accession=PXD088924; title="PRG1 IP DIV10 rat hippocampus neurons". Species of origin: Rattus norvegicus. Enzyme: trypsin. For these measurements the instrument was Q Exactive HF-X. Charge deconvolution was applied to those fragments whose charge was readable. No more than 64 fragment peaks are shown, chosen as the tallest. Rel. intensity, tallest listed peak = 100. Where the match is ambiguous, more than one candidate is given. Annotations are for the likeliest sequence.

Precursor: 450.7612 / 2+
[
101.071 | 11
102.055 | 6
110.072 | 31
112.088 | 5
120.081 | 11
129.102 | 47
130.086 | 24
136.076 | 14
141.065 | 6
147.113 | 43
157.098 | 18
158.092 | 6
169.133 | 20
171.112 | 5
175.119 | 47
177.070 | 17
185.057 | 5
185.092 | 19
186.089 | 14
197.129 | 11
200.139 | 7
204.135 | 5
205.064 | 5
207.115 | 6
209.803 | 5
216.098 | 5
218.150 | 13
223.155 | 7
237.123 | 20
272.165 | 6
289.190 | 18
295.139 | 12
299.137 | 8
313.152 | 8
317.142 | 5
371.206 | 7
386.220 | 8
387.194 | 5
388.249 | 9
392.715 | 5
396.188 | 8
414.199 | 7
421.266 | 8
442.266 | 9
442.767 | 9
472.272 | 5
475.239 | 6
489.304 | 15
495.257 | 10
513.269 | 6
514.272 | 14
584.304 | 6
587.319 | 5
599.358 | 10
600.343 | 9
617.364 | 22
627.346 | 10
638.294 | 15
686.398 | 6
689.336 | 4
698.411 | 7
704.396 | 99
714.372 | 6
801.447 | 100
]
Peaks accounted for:
ion	m/z
y1 +K	147.113
y2 +A	218.150
y3 +A	289.190
y5 +TV	489.304
y6 +Q	617.364
y7 +S	704.396
y8 +P	801.447
b2 +VP	197.129
b5 +SQT	513.269
y1-H2O	129.102
y1-NH3	130.086
y2-H2O	200.139
y3-NH3	272.165
y5-NH3	472.272
y6-H2O	599.358
y6-NH3	600.343
y8-NH3^2	392.715
b5-H2O	495.257
a2	169.133
internal PS-CO	157.098
internal VA	171.112
internal PS	185.092
internal SQ	216.098
internal PSQ-H2O	295.139
internal PSQ	313.152
internal PSQT	414.199
internal PSQTVA	584.304
imm Q	101.071
Best match: VPSQTVAAK 99%
Monoisotopic mass: 899.5076 Da; Error: +0.2 ppm; Cleavages seen: 8 of 8; Taxon: Rattus norvegicus; Measured neutral mass: 899.508 Da; Stretches of unproven order: none